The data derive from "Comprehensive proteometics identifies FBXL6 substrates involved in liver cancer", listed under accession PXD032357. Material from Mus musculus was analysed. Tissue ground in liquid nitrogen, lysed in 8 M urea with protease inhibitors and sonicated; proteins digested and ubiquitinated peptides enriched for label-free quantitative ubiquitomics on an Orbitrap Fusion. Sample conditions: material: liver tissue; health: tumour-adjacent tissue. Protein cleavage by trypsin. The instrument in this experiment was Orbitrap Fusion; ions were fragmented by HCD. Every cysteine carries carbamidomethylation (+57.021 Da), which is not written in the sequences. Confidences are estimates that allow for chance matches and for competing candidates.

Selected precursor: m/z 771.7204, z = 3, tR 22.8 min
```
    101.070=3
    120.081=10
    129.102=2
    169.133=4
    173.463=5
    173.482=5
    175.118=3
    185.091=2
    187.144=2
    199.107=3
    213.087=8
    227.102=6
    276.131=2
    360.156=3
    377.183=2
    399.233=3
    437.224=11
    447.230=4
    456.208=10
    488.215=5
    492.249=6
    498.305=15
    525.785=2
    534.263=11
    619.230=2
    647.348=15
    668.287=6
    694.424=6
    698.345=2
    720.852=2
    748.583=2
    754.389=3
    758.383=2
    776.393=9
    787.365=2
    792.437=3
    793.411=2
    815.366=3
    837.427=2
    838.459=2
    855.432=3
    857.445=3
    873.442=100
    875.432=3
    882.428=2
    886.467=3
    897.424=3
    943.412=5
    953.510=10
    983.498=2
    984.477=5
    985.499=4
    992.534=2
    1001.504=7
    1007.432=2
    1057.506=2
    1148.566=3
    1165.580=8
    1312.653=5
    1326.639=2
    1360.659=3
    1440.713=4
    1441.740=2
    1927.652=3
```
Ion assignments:
101.07 → imm(Q)
120.08 → imm(F)
129.10 → a_2
175.12 → y_1
185.09 → internal DP-CO
199.11 → internal PE-CO
213.09 → internal DP
227.10 → internal PE
360.16 → internal PDF
399.23 → internal GVK(gg)
437.22 → y_9 2+
447.23 → y_5
456.21 → internal PVGSD
488.22 → internal PDFQ
492.25 → y_10-H2O 2+
498.31 → b_4
525.79 → b_10 2+
534.26 → y_6
647.35 → y_7
694.42 → b_6
720.85 → b_13 2+
758.38 → y_8-H2O
776.39 → y_8
855.43 → y_9-H2O
873.44 → y_9
953.51 → b_9
983.50 → y_10-H2O
984.48 → y_10-NH3
1001.50 → y_10
1148.57 → y_11
1165.58 → b_11
1312.65 → b_12
1360.66 → y_13
1440.71 → b_13
Assignment: VGVK(gg)PVGSDPDFQPELSGAGSR
How sure: firm
Runners-up: none in contention
Mods: a diglycine remnant of ubiquitin on K4
Molecular formula: C99H157N29O35
Monoisotopic mass: 2312.1397 Da
Error: -0.1 ppm
Cleavages seen: 12 of 21
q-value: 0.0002
Protein's organism: Mus musculus
Measured neutral mass: 2312.139 Da
Residues whose order the peaks leave open: V1-K4, P5-V6, G7-D9, G18-S21